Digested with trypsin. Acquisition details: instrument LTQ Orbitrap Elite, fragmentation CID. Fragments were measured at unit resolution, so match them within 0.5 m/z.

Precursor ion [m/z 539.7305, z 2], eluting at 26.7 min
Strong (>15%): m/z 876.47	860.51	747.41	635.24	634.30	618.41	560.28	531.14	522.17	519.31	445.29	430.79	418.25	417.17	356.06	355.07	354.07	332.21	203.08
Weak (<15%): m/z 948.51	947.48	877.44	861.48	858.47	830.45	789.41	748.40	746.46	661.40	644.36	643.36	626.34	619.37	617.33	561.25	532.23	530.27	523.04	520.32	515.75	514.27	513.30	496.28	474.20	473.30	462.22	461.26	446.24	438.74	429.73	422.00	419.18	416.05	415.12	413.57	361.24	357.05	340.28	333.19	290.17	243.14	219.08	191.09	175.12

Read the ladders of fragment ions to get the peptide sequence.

The uncharged mass of the precursor at m/z 539.7305 (2+) is 1077.446 Da.

y ladder, read from the C-terminal end, beginning with water plus a proton (19.018):
y? 462.22: +443.20 = a gap (residues unknown)
y? 519.31: +57.09 = G
y? 634.30: +114.99 = D
y? 747.41: +113.11 = L/I
y? 876.47: +129.06 = E
y? 947.48: +71.01 = A
Going from the last y ion to the whole peptide (MH+): 130.97 = M

Reading the b ions from the N-terminus, with a proton (1.007) as the start:
b2 203.08: +202.07 = tentatively A + M, or C + V, or D + S, or T + T, order unknown
b3 332.21: +129.13 = E
b4 445.29: +113.08 = L/I
b5 560.28: +114.99 = D
b? 830.45: +270.17 = tentatively N + R, order unknown
Last b ion to whole peptide (MH+, less water): 229.99 = tentatively D + D, or E + T, or M + V, order unknown

Between the cleavages of b 830.45 and y 462.22, by the precursor mass: 213.21 = tentatively G + R, or N + V, order unknown

Partial sequence: MAELDG[gap 213.21][gap 229.99]. Mass does not tell L from I, so L stands for either.

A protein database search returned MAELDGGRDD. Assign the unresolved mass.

213.21 Da is GR, whose residues add up to 213.123.
229.99 Da is DD, whose residues add up to 230.054.
Total: 1077.440 Da calculated, 1077.446 Da from the precursor.

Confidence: 99%
Marked peaks: 462.22: y(4) | 519.31: y(5) | 634.30: y(6) | 747.41: y(7) | 876.47: y(8) | 438.74: y(8)++ | 947.48: y(9) | 203.08: b(2) | 332.21: b(3) | 445.29: b(4) | 560.28: b(5) | 830.45: b(8) | 473.30: b(9)++ | 858.47: y(8)-H2O | 175.12: a(2) | 531.14: prec-H2O++ | 446.24: b(4) isotope | 520.32: y(5) isotope | 561.25: b(5) isotope | 635.24: y(6) isotope | 748.40: y(7) isotope | 877.44: y(8) isotope | 948.51: y(9) isotope